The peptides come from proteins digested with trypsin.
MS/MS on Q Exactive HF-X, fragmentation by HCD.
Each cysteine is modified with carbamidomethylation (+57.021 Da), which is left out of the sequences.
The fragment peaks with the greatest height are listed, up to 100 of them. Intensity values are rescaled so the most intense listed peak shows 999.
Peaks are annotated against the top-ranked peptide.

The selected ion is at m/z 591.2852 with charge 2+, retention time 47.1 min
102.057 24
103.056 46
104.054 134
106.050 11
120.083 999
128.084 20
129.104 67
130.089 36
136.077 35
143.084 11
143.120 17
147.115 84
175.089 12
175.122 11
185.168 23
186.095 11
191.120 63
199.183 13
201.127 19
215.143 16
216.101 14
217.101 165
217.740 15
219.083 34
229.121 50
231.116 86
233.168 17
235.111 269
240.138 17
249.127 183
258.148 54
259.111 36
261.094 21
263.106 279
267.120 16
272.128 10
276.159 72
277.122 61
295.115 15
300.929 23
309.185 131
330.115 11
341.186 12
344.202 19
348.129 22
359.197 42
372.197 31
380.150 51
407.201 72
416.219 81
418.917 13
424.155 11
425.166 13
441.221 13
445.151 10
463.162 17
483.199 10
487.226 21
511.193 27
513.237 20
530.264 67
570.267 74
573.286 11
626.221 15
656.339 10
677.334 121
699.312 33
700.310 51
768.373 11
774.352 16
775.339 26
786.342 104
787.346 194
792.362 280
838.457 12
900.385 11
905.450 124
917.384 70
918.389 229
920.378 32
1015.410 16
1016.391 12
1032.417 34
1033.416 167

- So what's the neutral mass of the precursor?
  Taking the proton mass 1.00728 off the m/z and then multiplying by 2 gives 1180.556 Da.

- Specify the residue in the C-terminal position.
  K, lysine.

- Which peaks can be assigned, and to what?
  a1 102.057
F immonium 120.083
y1-H2O 129.104
y1-NH3 130.089
y1 147.115
internal ID-CO 201.127
internal ID 229.121
a2 249.127
b2-H2O 259.111
b2 277.122
y3-H2O 341.186
y3 359.197
b3-H2O 372.197
y4 416.219
b4-H2O 487.226
y5-NH3 513.237
y5 530.264
y6 677.334
y7-H2O 774.352
y7-NH3 775.339
y7 792.362
y8 905.450

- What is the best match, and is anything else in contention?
  1. EFIDFNGPDK (very high)
Likely interfering peptide: FDMSEYMEK, 2+, precursor 590.25. Ions: b2 263.106, y2 276.159, y3 407.201, y4 570.267, y5 699.312, y6 786.342, y7 917.384, y8 1032.417